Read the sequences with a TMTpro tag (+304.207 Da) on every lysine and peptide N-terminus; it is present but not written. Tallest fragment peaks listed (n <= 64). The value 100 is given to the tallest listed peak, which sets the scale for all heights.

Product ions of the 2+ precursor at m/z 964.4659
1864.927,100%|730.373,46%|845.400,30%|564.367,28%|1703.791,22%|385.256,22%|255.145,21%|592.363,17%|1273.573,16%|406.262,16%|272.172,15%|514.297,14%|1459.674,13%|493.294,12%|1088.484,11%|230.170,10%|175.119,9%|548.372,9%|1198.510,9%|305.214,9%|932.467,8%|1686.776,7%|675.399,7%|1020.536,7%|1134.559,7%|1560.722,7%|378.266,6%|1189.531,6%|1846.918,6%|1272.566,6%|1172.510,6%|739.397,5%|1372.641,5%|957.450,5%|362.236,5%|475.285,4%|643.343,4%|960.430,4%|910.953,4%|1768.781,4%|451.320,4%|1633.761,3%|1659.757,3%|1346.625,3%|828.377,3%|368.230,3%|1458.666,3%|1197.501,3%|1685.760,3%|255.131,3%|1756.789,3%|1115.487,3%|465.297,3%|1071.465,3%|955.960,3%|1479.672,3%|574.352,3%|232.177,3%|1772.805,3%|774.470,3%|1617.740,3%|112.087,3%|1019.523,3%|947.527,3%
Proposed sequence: TSVM[Oxidation]TQDDSEELPR (prob. 99%)
Modifications: oxidation on M4
Elemental formula: C72[13C]7H131N19[15N]2O32S
Calculated monoisotopic mass: 1926.9165 Da
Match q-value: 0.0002
Species: Mus musculus
Order not shown by the fragments: none
Fragment assignments:
- 112.09: Imm-R-NH3
- 175.12: y_1
- 255.15: y_2-NH3
- 272.17: y_2
- 305.21: tag ion
- 368.23: y_3-NH3
- 378.27: a_1
- 385.26: y_3
- 406.26: b_1
- 465.30: a_2
- 475.29: b_2-H2O
- 493.29: b_2
- 514.30: y_4
- 564.37: a_3
- 574.35: b_3-H2O
- 592.36: b_3
- 643.34: y_5
- 675.40: b_4-CH4SO
- 730.37: y_6
- 739.40: b_4
- 828.38: y_7-NH3
- 845.40: y_7
- 932.47: parent-CH4SO(2+)
- 955.96: parent-NH3(2+)
- 960.43: y_8
- 1071.47: y_9-NH3
- 1088.48: y_9
- 1134.56: b_8-CH4SO
- 1172.51: y_10-NH3
- 1189.53: y_10
- 1272.57: y_11-CH4SO
- 1458.67: y_13-CH4SO
- 1479.67: b_11-CH4SO

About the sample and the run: Species of origin: Mus musculus. Recorded for this sample: strain: C57BL/6J; genotype: wild type; mixed in run: ages 6, 15, 24 and 30 months. Proteins were digested with trypsin. For these measurements the instrument was Orbitrap Fusion Lumos.